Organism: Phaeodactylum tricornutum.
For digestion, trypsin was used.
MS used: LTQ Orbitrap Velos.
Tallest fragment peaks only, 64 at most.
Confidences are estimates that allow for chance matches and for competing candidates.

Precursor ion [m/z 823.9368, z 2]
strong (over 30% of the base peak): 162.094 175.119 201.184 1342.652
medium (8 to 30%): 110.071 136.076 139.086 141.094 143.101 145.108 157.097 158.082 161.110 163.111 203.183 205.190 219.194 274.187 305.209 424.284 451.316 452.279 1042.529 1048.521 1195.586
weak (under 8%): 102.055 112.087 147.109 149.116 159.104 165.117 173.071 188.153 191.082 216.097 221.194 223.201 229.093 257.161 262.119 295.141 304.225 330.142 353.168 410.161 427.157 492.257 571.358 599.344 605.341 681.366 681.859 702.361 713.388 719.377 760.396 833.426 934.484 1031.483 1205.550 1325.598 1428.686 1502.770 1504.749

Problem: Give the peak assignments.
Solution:
  175.119 y1+
  274.187 y2+
  492.257 y3+
  605.341 y4+
  719.377 y5+
  833.426 y6+
  934.484 y7+
  1048.521 y8+
  1195.586 y9+
  452.279 b1+
  599.344 b2+
  713.388 b3+
  1042.529 b6+
  257.161 y2-NH3+
  702.361 y5-NH3+
  1031.483 y8-NH3+
  424.284 a1+
  571.358 a2+
  330.142 int. NTN
  112.087 immonium R-NH3

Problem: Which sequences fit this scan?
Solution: [+304.2054]-FFNTNNLW[+31.9898]VR
Probability correct: 90%
Other contenders: none